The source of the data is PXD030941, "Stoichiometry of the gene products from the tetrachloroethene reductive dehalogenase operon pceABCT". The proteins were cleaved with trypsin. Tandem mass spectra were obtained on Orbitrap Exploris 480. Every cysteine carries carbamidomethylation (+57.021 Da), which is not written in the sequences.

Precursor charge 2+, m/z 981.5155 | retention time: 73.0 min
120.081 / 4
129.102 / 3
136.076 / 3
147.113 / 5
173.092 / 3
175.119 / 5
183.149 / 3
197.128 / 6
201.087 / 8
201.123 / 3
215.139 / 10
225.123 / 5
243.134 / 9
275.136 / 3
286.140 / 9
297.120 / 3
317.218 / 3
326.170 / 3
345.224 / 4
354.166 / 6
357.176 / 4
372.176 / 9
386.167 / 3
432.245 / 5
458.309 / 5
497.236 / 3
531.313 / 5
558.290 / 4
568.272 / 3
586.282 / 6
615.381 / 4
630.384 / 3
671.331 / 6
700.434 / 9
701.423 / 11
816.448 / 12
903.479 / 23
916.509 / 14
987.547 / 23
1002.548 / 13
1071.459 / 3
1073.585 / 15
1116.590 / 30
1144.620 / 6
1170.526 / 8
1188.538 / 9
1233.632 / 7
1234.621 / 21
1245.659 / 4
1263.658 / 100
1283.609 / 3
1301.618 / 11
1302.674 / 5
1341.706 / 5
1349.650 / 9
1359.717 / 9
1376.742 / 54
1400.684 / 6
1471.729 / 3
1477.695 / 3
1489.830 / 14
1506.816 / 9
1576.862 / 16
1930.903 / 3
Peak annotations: y11 (1263.66) | y12 (1376.74) | y10 (1116.59) | y9 (987.55) | y14 (1576.86) | y13 (1489.83) | y8 (916.51) | internal-LE-CO (215.14) | y12-NH3 (1359.72) | y6 (700.43) | internal-LE (243.13) | b2 (201.09) | b6 (586.28) | y4 (458.31) | internal-LE-H2O (225.12) | y1 (175.12) | imm. F (120.08) | y3 (345.22) | a6 (558.29) | b6-H2O (568.27) | internal-SL (201.12) | b4 (386.17) | a2 (173.09)
Top hit: AEGQSLIFEATDLEIGIR, near certain, 99%
Calculated monoisotopic mass: 1961.0106 Da
Neutral mass: 1961.016 Da
Order taken from the database: A1-E2, G3-Q4, T11-D12, L13-E14, G16-I17